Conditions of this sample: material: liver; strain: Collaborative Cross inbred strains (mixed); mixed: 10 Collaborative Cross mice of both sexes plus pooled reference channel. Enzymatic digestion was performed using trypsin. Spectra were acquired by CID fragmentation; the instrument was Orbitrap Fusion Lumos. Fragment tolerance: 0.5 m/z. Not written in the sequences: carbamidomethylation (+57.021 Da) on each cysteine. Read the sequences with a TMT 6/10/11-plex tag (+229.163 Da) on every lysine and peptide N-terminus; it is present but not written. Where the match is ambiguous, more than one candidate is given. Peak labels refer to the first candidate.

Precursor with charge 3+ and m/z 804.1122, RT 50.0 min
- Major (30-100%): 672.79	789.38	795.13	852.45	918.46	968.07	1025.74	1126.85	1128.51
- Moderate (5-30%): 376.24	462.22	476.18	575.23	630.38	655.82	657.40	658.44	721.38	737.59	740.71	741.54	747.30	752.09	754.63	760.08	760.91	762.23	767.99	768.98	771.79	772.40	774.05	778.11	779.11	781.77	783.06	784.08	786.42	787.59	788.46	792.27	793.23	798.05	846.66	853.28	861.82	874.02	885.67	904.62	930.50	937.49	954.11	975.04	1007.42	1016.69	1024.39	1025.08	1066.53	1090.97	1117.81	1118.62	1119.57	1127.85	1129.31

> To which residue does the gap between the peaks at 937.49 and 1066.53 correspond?
The observed gap, 129.04, agrees with the residue mass of glutamate (E), 129.04.

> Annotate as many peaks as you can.
376.24 b(5)²⁺, 462.22 b(2), 476.18 y(4), 575.23 y(5), 672.79 y(10)²⁺, 737.59 y(11)²⁺, 861.82 b(12)²⁺, 874.02 y(14)²⁺, 918.46 b(13)²⁺, 930.50 y(8), 937.49 b(7), 968.07 b(14)²⁺, 975.04 y(16)²⁺, 1025.74 y(17)²⁺, 1066.53 b(8), 1118.62 b(17)²⁺

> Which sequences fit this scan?
MTTTSSVEGKQNLVIMGR [99%]